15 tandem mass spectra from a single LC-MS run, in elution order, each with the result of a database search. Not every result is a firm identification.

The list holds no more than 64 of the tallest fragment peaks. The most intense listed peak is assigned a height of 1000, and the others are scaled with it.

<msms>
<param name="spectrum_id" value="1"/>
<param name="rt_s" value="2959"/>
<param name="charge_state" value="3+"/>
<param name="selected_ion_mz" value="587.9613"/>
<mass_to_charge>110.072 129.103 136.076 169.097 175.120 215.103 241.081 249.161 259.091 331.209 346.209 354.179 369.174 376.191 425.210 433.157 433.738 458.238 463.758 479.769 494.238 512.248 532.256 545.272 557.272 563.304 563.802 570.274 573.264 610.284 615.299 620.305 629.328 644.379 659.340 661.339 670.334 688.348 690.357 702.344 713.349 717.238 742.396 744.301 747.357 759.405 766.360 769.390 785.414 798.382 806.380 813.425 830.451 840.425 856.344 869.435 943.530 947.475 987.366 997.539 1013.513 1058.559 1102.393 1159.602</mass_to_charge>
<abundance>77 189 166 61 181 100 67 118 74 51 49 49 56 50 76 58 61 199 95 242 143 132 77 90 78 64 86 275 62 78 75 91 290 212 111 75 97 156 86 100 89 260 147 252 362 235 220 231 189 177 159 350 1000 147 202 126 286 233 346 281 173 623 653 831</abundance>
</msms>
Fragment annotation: 175.120 = y1, 331.209 = y3, 644.379 = y5, 759.405 = y6, 830.451 = y7, 943.530 = y8, 1058.559 = y9, 1159.602 = y10, 688.348 = y12++, 215.103 = b2, 742.396 = y6-NH3, 813.425 = y7-NH3, 463.758 = y8-NH3++, 369.174 = b4-H2O, 433.157 = int. SETD
Assignment: VDATSETDIADK[Carbamidomethyl]QGVR (confidence 0.70)

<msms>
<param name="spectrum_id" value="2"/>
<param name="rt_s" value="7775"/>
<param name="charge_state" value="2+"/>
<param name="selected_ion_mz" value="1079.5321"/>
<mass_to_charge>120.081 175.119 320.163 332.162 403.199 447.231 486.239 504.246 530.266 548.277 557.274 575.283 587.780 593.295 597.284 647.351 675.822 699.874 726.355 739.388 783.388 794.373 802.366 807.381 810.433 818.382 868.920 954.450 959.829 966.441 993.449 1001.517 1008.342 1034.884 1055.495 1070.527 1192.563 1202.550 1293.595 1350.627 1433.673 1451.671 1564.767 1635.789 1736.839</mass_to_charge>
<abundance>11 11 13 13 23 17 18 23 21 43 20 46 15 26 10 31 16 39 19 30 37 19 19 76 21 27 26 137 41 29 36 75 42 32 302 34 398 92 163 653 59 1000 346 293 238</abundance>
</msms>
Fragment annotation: 175.119 = y1, 447.231 = y4, 548.277 = y5, 647.351 = y6, 807.381 = y7, 954.450 = y8, 1055.495 = y9, 1192.563 = y10, 1293.595 = y11, 1350.627 = y12, 675.822 = y12++, 1451.671 = y13, 1564.767 = y14, 1635.789 = y15, 1736.839 = y16, 868.920 = y16++, 320.163 = b3, 593.295 = b6, 530.266 = y5-H2O, 587.780 = y10-H2O++, 1433.673 = y13-H2O, 403.199 = b4-H2O, 504.246 = b5-H2O, 575.283 = b6-H2O, 1070.527 = p-NH3++, 120.081 = F immonium
Assignment: TAFTTALTGTHTFC[Carbamidomethyl]VTNTGR isolated at M+1 (confidence 0.99)
PTMs: carbamidomethylation on C14 | Intensity explained: 87% | Residues the ladder does not order: T1-F3, N17-G19

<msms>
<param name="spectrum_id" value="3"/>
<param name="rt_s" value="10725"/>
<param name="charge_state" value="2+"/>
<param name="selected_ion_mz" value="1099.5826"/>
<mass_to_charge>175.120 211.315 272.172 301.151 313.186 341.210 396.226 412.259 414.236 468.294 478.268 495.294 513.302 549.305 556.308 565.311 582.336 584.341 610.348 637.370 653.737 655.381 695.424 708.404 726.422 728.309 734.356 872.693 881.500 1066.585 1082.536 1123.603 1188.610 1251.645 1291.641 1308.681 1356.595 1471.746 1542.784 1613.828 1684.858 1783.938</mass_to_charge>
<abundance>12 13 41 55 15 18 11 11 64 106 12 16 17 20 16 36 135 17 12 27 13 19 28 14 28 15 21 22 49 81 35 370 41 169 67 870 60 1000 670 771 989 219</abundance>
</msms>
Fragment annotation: 175.120 = y1, 272.172 = y2, 468.294 = y4, 582.336 = y5, 695.424 = y6, 881.500 = y7, 1066.585 = y9, 1123.603 = y10, 1308.681 = y12, 1471.746 = y13, 1542.784 = y14, 1613.828 = y15, 1684.858 = y16, 1783.938 = y17, 301.151 = b3, 414.236 = b4, 513.302 = b5, 584.341 = b6, 655.381 = b7, 726.422 = b8, 1188.610 = b13, 565.311 = y5-NH3, 396.226 = b4-H2O, 495.294 = b5-H2O, 637.370 = b7-H2O, 708.404 = b8-H2O, 313.186 = int. AQL, 412.259 = int. AQLV
Assignment: TAQLVAAAYGQGGQWLNPVPR isolated at M+1 (confidence 0.99)
PTMs: none | Intensity explained: 92% | Residues the ladder does not order: T1-Q3, G10-Q11, P18-V19

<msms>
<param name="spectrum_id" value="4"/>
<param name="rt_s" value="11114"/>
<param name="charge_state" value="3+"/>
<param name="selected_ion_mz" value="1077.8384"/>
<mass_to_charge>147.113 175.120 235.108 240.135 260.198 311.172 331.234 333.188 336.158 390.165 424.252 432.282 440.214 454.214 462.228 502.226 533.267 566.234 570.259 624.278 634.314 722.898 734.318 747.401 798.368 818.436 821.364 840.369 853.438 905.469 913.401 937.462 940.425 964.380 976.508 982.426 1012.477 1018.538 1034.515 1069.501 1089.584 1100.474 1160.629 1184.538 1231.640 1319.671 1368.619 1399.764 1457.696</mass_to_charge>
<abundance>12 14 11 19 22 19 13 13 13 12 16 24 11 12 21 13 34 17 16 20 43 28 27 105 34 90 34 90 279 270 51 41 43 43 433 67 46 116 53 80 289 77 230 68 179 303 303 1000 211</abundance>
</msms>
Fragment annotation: 175.120 = y1, 333.188 = y3, 462.228 = y4, 533.267 = y5, 634.314 = y6, 747.401 = y7, 818.436 = y8, 905.469 = y9, 976.508 = y10, 1089.584 = y11, 1160.629 = y12, 1399.764 = y15, 1100.474 = b11, 240.135 = int. APA, 311.172 = int. APAA
Assignment: SEGHSQTNSATGSGSADGEAPAAALASALTAETGR isolated at M+1 (confidence 0.90)
PTMs: none | Intensity explained: 54% | Residues the ladder does not order: S1-T11, G12-A20, P21-A23, T33-G34

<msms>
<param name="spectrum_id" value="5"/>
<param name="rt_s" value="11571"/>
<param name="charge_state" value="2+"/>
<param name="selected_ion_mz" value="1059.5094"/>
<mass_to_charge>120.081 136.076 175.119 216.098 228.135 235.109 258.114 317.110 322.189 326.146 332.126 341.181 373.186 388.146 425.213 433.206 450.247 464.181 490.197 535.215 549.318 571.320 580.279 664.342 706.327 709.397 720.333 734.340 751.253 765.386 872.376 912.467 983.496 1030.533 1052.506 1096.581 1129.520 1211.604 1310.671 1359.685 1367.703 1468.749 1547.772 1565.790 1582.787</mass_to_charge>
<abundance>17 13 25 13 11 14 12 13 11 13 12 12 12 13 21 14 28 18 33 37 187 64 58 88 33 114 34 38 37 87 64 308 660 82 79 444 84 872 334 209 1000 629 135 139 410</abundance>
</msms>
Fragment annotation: 175.119 = y1, 322.189 = y2, 450.247 = y3, 549.318 = y4, 664.342 = y5, 765.386 = y6, 912.467 = y7, 983.496 = y8, 1096.581 = y9, 1211.604 = y10, 1310.671 = y11, 1367.703 = y12, 1468.749 = y13, 1582.787 = y14, 235.109 = b2, 464.181 = b4, 535.215 = b5, 1565.790 = y14-NH3, 332.126 = b3-H2O, 216.098 = int. NT, 228.135 = int. VQ, 317.110 = int. SDN, 388.146 = int. SDNA, 120.081 = F immonium
Assignment: FSDNANTGVDIAFTDVQFR isolated at M+1 (confidence 0.99)
PTMs: none | Intensity explained: 82% | Residues the ladder does not order: F1-S2, D3-N4

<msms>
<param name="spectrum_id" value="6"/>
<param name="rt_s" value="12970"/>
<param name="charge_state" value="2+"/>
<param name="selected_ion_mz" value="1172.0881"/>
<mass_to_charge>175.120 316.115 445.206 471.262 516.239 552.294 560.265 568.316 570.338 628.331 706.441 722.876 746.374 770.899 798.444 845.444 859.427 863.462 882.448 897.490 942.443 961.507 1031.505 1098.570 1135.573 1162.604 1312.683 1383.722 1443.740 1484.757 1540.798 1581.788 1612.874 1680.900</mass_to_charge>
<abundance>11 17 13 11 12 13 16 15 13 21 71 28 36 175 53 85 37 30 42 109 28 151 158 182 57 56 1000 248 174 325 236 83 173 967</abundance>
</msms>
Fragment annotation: 175.120 = y1, 746.374 = y6, 845.444 = y7, 1484.757 = y14, 1680.900 = y16, 1098.570 = y21++, 859.427 = b8, 1031.505 = b10, 1312.683 = b13, 1383.722 = b14, 445.206 = b4-H2O, 942.443 = b9-H2O, 316.115 = int. DEA
Assignment: FSLDEAPVTAPAIADVSNEIQR (confidence 0.90)
PTMs: none | Error: -5.9 ppm | Intensity explained: 67% | Residues the ladder does not order: S2-A6, P7-V8, T9-A10, P11-I13, S17-Q21

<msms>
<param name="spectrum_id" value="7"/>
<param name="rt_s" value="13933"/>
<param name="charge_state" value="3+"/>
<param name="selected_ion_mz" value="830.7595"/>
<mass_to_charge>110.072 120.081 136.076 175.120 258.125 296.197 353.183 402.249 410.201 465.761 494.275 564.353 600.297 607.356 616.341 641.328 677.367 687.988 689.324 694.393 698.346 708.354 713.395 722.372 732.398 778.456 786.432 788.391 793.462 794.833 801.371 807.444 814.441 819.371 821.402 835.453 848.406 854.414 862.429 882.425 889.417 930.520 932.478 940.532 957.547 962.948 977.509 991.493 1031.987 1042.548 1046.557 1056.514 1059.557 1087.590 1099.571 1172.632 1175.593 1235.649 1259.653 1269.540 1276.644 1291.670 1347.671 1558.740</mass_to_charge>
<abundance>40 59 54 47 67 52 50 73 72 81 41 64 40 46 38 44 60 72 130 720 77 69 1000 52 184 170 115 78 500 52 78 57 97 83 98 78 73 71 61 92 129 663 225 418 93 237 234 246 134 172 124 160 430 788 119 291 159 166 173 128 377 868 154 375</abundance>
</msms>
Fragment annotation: 175.120 = y1, 494.275 = y4, 607.356 = y5, 694.393 = y6, 793.462 = y7, 930.520 = y8, 465.761 = y8++, 1059.557 = y9, 1172.632 = y10, 1259.653 = y11, 788.391 = y14++, 889.417 = y16++, 962.948 = y17++, 564.353 = b5, 1558.740 = b14, 848.406 = b15++, 677.367 = y6-NH3, 1042.548 = y9-NH3, 722.372 = y13-NH3++, 296.197 = b3-H2O, 110.072 = H immonium, 120.081 = F immonium
Assignment: LSLLHFSDDNSSLEHVSLATFR isolated at M+2 (confidence 0.99)
PTMs: none | Intensity explained: 37% | Residues the ladder does not order: L1-H5, S7-D8, D9-S11, A19-F21

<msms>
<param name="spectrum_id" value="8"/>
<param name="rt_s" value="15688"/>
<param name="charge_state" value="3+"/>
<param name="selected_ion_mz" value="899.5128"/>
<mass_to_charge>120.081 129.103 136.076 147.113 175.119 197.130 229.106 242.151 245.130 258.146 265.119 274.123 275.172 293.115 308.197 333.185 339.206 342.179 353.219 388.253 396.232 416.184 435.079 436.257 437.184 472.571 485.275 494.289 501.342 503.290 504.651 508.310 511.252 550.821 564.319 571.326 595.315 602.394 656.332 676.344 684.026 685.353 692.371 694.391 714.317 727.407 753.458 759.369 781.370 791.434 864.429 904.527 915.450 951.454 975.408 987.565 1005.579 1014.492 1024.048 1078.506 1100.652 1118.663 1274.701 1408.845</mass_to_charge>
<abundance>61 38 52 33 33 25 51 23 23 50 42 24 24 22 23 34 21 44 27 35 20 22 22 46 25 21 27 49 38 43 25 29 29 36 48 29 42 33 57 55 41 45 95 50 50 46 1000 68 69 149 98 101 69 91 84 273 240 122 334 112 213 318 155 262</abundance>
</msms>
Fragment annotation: 175.119 = y1, 727.407 = y14++, 791.434 = y15++, 564.319 = b6, 436.257 = b9++
Assignment: GPGPRVPPLQLQTRVSSLPPPSSAVR isolated at M+3 (confidence 0.40) or GPGPRVPPLQ[Deamidated]LQTRVSSLPPPSSAVR isolated at M+2 (confidence 0.15)
The 1 Da shift has two readings: isotope or deamidation.

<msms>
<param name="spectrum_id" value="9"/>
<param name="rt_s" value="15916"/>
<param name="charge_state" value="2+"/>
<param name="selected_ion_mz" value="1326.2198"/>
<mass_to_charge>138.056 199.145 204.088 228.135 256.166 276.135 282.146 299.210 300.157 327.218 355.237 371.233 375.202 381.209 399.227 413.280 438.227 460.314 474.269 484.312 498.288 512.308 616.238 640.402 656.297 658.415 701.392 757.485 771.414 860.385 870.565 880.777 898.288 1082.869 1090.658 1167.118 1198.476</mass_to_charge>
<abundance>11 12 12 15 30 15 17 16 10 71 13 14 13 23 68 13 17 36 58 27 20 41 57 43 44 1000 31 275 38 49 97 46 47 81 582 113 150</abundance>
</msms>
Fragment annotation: 460.314 = y4, 658.415 = y6, 757.485 = y7, 870.565 = y8, 1090.658 = y10, 199.145 = b2, 256.166 = b3, 355.237 = b4, 701.392 = b7, 640.402 = y6-H2O, 228.135 = int. NI, 276.135 = int. FQ, 282.146 = int. PTT-H2O, 300.157 = int. PTT, 375.202 = int. GVAF, 399.227 = int. VPTT, 512.308 = int. PTTVI
Assignment: VVGVAFQGFDNAQNIGYIVPTTVIK isolated at M+1 (confidence 0.85)
PTMs: none | Intensity explained: 72% | Residues the ladder does not order: A5-Q7, G8-I15, G16-Y17, P20-T21, T22-K25

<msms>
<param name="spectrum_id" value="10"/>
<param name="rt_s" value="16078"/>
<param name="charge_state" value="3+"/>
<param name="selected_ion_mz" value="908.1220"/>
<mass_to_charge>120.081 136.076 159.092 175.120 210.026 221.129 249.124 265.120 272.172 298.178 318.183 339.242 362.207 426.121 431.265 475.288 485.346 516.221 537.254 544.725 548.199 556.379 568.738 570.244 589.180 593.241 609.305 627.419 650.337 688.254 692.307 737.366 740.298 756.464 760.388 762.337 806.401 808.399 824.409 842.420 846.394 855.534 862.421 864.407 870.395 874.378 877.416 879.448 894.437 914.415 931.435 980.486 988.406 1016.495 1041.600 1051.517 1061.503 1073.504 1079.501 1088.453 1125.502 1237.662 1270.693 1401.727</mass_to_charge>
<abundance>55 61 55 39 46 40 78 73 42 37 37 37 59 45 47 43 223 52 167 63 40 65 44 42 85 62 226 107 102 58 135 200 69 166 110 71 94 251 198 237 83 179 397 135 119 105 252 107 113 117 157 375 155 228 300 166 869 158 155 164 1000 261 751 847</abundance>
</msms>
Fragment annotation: no ion series assigned
Assignment: unidentified

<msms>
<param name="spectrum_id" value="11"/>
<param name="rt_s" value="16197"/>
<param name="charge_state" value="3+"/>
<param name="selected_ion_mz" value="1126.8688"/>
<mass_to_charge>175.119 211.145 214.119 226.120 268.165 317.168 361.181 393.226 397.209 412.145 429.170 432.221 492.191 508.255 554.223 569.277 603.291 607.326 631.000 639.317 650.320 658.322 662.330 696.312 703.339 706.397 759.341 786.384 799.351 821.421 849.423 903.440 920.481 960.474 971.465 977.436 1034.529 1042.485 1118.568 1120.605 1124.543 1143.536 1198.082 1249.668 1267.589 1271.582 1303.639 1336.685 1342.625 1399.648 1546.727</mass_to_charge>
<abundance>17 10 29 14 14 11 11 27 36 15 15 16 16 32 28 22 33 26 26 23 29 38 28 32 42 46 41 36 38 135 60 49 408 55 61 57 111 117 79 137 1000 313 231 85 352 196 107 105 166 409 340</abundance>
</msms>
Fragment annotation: 175.119 = y1, 361.181 = y3, 432.221 = y4, 569.277 = y5, 1042.485 = y10, 1143.536 = y11, 1271.582 = y12, 1342.625 = y13, 1399.648 = y14, 1546.727 = y15, 1124.543 = y22++, 1198.082 = y23++, 214.119 = b3, 1267.589 = b14-NH3, 211.145 = int. PL, 268.165 = int. PGI, 397.209 = int. GEPL
Assignment: AAAMQGGGEPLFPGIESFAFGAQTGSLESHAADR isolated at M+1 (confidence 0.85)
PTMs: none | Intensity explained: 62% | Residues the ladder does not order: M4-L11, P13-A19, G25-S29, A32-D33

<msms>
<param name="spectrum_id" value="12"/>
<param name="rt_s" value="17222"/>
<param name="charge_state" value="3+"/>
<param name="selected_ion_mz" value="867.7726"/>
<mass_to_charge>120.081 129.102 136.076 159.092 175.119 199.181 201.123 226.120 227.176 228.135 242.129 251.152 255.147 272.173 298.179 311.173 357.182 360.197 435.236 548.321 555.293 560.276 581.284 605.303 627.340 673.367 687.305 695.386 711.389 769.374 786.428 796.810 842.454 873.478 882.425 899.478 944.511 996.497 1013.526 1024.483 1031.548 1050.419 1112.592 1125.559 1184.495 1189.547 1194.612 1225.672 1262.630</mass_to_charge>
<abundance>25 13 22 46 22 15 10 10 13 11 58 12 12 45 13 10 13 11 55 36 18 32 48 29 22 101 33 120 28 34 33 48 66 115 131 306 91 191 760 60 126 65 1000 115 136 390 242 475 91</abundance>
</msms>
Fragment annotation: 175.119 = y1, 272.173 = y2, 435.236 = y3, 548.321 = y4, 695.386 = y5, 842.454 = y6, 899.478 = y7, 1013.526 = y8, 1112.592 = y9, 1225.672 = y10, 673.367 = b6, 1189.547 = b12, 255.147 = y2-NH3, 996.497 = y8-NH3, 1125.559 = b12-CH4SO, 120.081 = F immonium, 136.076 = Y immonium, 159.092 = W immonium
Assignment: KM[Oxidation]IQGVSDEGAGWIVNGFFLYPR isolated at M+1 (confidence 0.99)
PTMs: oxidation on M2 | Intensity explained: 71% | Residues the ladder does not order: K1-V6, S7-G12

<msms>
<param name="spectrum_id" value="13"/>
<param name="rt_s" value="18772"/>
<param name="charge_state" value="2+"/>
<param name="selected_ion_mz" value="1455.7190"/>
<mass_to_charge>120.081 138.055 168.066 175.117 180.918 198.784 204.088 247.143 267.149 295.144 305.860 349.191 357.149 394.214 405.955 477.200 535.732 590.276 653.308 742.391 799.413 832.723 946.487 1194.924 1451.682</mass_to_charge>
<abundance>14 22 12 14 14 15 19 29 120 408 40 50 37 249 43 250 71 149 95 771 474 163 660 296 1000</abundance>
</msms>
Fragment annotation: 742.391 = y7, 799.413 = y8, 946.487 = y9, 295.144 = b2, 394.214 = b3, 267.149 = a2, 247.143 = int. FV, 477.200 = int. PSYE, 120.081 = F immonium
Assignment: FFVVPSYEIYGGVGGLYDFGPPGC[Carbamidomethyl]ALK isolated at M+1 (confidence 0.60)

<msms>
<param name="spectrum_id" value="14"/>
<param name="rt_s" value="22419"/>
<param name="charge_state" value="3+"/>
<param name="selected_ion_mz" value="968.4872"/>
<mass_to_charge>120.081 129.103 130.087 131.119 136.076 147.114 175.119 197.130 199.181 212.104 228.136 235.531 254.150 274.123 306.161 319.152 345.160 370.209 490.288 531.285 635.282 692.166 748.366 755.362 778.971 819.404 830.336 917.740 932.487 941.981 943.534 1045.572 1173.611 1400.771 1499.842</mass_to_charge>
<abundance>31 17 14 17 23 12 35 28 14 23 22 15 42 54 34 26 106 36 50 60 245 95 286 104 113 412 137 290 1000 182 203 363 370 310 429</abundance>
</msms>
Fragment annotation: 175.119 = y1, 306.161 = y2, 635.282 = y5, 748.366 = y6, 819.404 = y7, 932.487 = y8, 1045.572 = y9, 1400.771 = y12, 1499.842 = y13, 274.123 = b2, 345.160 = b3, 228.136 = int. VQ, 370.209 = int. LQQ, 136.076 = Y immonium
Assignment: LC[Carbamidomethyl]ALQQEVYHC[Carbamidomethyl]VQVQILALAEEMR isolated at M+2 (confidence 0.80) or LC[Carbamidomethyl]ALQ[Deamidated]QEVYHC[Carbamidomethyl]VQVQILALAEEMR isolated at M+1 (confidence 0.10) or LC[Carbamidomethyl]ALQQ[Deamidated]EVYHC[Carbamidomethyl]VQVQILALAEEMR isolated at M+1 (confidence 0.05)
The 1 Da shift has two readings: isotope or deamidation.

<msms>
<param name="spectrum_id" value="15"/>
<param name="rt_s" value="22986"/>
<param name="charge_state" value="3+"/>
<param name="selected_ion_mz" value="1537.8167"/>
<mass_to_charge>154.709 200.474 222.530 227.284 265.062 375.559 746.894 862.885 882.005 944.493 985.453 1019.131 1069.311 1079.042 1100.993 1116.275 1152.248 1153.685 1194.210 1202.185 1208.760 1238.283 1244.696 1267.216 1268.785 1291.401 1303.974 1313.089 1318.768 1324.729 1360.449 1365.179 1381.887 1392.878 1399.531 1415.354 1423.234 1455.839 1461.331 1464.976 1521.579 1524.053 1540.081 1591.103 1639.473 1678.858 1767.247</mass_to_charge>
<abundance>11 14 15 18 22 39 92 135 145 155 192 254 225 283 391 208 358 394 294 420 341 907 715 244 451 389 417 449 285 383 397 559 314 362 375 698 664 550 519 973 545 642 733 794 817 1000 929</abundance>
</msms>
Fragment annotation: 1678.858 = y14, 1423.234 = y23++, 1324.729 = b12
Assignment: KPLFGEIGHTIMNLLVDLRNYQYTLHNIDQLLIHMEMGK isolated at M+3 (confidence 0.30)

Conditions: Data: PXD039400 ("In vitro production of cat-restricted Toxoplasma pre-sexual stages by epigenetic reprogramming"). Species in the dataset: Homo sapiens and Toxoplasma gondii RH. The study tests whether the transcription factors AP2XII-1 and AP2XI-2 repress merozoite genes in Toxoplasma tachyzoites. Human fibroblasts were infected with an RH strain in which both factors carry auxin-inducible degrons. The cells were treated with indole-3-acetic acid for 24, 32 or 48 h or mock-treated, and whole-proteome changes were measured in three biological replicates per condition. The sample: strain: RH AP2XII-1 mAID / AP2XI-2 mAID; material: infected human foreskin fibroblast cells; genotype: AP2XII-1 and AP2XI-2 conditional double knockdown (auxin-inducible degron); treatment: indole-3-acetic acid (AP2 depletion); time: 48 h; medium: DMEM with 10% fetal bovine serum. Digestion enzyme: trypsin. Acquired on Q Exactive HF.